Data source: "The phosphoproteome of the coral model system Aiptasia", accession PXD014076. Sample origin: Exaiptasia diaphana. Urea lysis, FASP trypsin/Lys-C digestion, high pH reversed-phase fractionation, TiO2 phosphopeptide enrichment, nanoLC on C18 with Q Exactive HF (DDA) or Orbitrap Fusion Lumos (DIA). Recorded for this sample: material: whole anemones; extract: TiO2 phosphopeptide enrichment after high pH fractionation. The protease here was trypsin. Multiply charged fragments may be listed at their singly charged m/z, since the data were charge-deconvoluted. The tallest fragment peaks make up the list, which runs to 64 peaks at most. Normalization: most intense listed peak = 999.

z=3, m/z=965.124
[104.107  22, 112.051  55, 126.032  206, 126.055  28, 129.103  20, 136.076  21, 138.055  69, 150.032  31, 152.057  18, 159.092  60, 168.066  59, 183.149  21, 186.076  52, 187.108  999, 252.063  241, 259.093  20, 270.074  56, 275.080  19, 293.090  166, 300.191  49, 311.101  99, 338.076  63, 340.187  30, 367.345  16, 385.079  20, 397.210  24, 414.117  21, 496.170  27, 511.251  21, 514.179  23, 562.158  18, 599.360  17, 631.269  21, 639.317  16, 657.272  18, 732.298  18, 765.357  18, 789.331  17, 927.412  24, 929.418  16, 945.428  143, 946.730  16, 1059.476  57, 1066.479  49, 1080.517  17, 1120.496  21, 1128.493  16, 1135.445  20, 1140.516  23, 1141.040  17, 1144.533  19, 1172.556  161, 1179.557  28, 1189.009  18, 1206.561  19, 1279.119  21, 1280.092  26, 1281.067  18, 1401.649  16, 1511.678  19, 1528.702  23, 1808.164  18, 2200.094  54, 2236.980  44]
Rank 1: KDSNADNSININNQGPSGEQNGPIEIPA
Confidence: 90%
Observed mass: 2892.350 Da; Specificity: one end was not made by the enzyme
Fragment ions: y2 = 187.108; y3 = 300.191; internal PIE = 340.187; internal GPIE = 397.210; b6 = 631.269; b9-H2O = 927.412; b9 = 945.428; b10 = 1059.476; b11 = 1172.556; b14-NH3 = 1511.678; b14 = 1528.702; b22-H2O = 2236.980